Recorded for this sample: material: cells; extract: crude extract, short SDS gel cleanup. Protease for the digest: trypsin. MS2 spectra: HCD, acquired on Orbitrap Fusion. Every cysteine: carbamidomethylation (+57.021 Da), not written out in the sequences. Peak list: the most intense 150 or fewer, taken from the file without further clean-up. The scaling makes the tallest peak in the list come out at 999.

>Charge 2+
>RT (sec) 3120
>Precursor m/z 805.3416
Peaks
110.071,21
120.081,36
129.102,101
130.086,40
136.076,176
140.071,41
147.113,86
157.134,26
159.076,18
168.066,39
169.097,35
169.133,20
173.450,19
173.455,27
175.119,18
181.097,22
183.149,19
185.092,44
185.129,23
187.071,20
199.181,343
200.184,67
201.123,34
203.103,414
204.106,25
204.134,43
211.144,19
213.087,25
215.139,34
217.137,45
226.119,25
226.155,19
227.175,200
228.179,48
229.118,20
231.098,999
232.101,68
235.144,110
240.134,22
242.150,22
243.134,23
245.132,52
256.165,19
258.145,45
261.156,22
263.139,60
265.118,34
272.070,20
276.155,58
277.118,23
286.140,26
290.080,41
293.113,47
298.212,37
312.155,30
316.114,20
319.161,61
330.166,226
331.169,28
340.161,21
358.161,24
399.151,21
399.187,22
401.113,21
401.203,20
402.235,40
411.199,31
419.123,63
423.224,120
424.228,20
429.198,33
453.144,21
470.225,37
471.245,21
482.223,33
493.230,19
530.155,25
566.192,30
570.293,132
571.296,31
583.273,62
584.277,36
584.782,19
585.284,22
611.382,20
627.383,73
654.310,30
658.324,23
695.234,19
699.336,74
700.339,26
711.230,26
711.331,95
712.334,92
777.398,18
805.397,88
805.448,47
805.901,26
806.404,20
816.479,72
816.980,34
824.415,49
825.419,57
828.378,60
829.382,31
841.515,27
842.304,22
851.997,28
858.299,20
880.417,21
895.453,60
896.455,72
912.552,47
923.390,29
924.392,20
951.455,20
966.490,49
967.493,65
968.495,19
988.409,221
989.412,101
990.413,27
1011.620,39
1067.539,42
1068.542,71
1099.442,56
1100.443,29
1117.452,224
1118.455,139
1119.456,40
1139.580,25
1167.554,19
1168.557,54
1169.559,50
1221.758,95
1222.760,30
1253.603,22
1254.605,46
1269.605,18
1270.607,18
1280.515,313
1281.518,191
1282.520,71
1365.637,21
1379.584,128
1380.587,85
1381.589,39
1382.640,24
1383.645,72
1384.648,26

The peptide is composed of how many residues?
It contains 12 residues.

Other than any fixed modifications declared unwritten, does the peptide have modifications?
No reportable modification.

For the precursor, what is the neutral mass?
Taking the proton mass 1.00728 off the m/z and then multiplying by 2 gives 1608.669 Da.

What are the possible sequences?
TEVYECEEFFEK - 99%

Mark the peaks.
imm F 120.081
y1-H2O 129.102
y1-NH3 130.086
imm Y 136.076
y1 147.113
internal-EV-CO 201.123
a2 203.103
a2 iso1 204.106
b2-H2O 213.087
internal-EV 229.118
b2 231.098
b2 iso1 232.101
internal-VY-CO 235.144
y2-H2O 258.145
internal-VY 263.139
internal-YE-CO 265.118
internal-EC-H2O 272.070
y2 276.155
internal-EF 277.118
internal-EC 290.080
internal-YE 293.113
b3-H2O 312.155
b3 330.166
b3 iso1 331.169
internal-ECE-H2O 401.113
internal-ECE 419.123
y3 423.224
y3 iso1 424.228
internal-YEC 453.144
b4 493.230
internal-CEEF 566.192
y4 570.293
y4 iso1 571.296
y5 699.336
y5 iso1 700.339
y6 828.378
y6 iso1 829.382
y7 988.409
y7 iso1 989.412
y7 iso2 990.413
y8-H2O 1099.442
y8-H2O iso1 1100.443
y8 1117.452
y8 iso1 1118.455
y8 iso2 1119.456
y9 1280.515
y9 iso1 1281.518
y9 iso2 1282.520
y10 1379.584
y10 iso1 1380.587
y10 iso2 1381.589